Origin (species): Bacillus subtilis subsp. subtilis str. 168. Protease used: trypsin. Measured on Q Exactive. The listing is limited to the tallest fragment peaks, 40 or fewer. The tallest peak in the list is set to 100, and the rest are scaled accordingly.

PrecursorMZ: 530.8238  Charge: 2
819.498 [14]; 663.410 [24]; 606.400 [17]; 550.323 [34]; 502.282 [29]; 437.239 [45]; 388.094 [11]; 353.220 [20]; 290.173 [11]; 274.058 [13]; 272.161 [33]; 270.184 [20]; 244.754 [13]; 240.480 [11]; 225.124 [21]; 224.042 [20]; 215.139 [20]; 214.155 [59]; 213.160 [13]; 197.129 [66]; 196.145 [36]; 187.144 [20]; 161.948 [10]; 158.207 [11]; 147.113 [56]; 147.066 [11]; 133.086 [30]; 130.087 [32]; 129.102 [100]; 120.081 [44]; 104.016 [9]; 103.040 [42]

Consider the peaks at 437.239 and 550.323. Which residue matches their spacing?
A residue mass of 113.084, that of leucine or isoleucine (L/I), matches the observed gap of 113.084.

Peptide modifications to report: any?
Yes. What should be reported: methylation on E8.

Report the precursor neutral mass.
1059.633 Da, from (m/z − 1.00728) × 2.

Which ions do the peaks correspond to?
y1	147.11
y2	290.17
y3	437.24
y4	550.32
y5	663.41
y7	819.50
y1-H2O	129.10
y1-NH3	130.09
y2-H2O	272.16
b2-NH3	225.12
b6-H2O	606.40
a2	214.16
internal VI	213.16
internal LGV	270.18
Imm-F	120.08

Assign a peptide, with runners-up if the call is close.
QLGVILFE(+14.02)K - probable

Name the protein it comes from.
DNA polymerase I (polA, O34996), residues 537 to 545.

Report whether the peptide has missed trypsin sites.
There are none.